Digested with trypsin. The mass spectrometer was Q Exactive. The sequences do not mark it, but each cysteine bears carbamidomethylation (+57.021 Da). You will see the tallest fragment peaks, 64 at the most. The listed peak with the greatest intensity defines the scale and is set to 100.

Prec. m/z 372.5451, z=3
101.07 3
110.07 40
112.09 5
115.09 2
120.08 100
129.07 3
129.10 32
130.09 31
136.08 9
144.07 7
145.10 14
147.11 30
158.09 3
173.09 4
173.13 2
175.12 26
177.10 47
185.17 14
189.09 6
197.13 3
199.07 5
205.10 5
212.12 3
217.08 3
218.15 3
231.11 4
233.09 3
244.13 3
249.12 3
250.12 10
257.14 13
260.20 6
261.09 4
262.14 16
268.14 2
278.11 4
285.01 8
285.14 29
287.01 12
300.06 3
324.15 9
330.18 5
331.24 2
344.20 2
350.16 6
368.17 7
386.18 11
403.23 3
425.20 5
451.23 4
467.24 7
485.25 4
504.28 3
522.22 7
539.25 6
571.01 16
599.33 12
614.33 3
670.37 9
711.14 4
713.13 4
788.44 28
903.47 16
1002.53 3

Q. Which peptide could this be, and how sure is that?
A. LVDTAGRIDR
Match probability: 0.99

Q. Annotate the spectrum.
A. immonium R-17 (112.09), y1-17 (158.09), y1 (175.12), a2 (185.17), y6^2 (344.20), y3 (403.23), y5-17 (599.33), y6-17 (670.37), y7 (788.44), y8 (903.47), y9 (1002.53)

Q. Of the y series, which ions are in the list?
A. y1, y3, y6, y7, y8 and y9.